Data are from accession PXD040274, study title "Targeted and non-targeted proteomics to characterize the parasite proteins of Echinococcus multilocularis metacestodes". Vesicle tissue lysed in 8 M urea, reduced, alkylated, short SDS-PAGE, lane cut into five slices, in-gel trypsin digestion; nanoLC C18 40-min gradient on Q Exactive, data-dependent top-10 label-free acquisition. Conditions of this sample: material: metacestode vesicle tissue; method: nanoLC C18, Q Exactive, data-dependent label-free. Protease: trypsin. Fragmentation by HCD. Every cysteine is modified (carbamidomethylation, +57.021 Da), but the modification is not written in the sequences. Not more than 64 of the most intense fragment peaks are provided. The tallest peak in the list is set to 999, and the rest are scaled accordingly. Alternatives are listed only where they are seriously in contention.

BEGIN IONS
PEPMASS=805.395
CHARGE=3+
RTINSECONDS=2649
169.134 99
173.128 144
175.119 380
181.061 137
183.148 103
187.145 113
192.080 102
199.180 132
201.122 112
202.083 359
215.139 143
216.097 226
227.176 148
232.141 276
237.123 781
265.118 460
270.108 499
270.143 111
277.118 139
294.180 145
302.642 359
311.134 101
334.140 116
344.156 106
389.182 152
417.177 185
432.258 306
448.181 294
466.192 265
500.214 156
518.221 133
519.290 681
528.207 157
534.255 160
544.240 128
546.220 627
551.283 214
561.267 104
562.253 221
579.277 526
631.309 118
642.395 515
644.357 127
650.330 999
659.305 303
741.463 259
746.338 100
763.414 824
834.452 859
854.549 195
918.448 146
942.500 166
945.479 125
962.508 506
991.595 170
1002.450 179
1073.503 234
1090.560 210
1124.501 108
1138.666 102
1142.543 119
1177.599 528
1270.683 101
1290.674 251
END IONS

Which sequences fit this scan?
  TYSNIPGDFEISQQAIMSSIGR - 99%

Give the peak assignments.
650.33 -> y6, 834.45 -> y8, 763.41 -> y7, 237.12 -> a2, 519.29 -> y5, 546.22 -> int(PGDFE), 1177.60 -> y11, 579.28 -> b5, 962.51 -> y9, 270.11 -> int(PGD), 265.12 -> b2, 175.12 -> y1, 202.08 -> int(SN), 432.26 -> y4, 659.31 -> b6-NH3, 448.18 -> b4-H2O, 232.14 -> y2, 466.19 -> b4, 1290.67 -> y12, 216.10 -> int(SQ), 562.25 -> b5-NH3, 551.28 -> a5, 1090.56 -> y10, 417.18 -> int(PGDF), 918.45 -> y17(2+), 173.13 -> int(IS-CO), 277.12 -> int(FE), 945.48 -> y9-NH3, 334.14 -> b3-H2O, 201.12 -> int(IS), 1124.50 -> b10, 344.16 -> int(SQQ), 561.27 -> b5-H2O